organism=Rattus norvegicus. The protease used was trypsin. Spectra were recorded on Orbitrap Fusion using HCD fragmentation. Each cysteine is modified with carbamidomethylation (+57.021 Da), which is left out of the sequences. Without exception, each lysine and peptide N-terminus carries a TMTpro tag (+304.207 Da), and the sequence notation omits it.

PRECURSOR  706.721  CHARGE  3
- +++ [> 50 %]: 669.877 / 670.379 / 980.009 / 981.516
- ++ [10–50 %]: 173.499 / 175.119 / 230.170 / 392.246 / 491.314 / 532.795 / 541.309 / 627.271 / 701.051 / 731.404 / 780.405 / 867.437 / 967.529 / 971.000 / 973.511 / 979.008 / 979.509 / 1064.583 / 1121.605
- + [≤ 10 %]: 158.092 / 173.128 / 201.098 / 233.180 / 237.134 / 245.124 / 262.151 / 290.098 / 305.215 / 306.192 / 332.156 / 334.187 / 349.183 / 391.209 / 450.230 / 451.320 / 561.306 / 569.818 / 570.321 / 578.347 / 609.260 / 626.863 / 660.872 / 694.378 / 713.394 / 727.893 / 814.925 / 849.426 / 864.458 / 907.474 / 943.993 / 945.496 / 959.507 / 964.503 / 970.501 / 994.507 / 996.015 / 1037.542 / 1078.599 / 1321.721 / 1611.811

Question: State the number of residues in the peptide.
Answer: It has 18 residues.

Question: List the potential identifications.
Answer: SVSSDSLGPPRPALTSSR
Assignment confidence: near certain, 99%
Competing matches: none

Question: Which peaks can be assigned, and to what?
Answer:
670.379,y13^2+ M+1
669.877,y13^2+
175.119,y1
731.404,y7
780.405,b5
967.529,y9-NH3
1121.605,y11-NH3
532.795,y10-NH3^2+
1064.583,y10-NH3
867.437,b6
392.246,b1
491.314,b2
541.309,y10^2+
701.051,p-NH3^3+
158.092,y1-NH3
1037.542,b8
305.215,whole tag
245.124,y2-NH3
570.321,y11^2+ M+1
660.872,y13-H2O^2+
578.347,b3
569.818,y11^2+
290.098,internal-SSD
349.183,y3
561.306,y11-NH3^2+
262.151,y2
1321.721,y13-NH3
694.378,b11^2+
332.156,y3-NH3
450.230,y4
713.394,y7-H2O
849.426,b6-H2O

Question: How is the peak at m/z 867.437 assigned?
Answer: m/z 867.437 represents b6, namely the first 6 residues (SVSSDS), charge 1+.